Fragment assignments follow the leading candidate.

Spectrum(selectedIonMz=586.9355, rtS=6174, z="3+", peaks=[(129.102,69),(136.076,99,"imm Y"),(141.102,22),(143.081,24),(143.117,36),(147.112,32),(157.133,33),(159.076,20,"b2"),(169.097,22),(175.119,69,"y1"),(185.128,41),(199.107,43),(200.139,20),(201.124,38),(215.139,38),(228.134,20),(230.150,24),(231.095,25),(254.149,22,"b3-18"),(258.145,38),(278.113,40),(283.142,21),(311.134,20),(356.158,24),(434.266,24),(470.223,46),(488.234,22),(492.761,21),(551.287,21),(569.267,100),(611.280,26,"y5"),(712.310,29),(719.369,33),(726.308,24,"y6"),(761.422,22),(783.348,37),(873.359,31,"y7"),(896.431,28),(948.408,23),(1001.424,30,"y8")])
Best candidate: GTLENGK[+58.0055]QFDASYDR (0.35)

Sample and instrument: Sample details: organism: Synechococcus; treatment: cyanophage infection. For digestion, trypsin was used. Instrument: Q Exactive (fragmentation by HCD).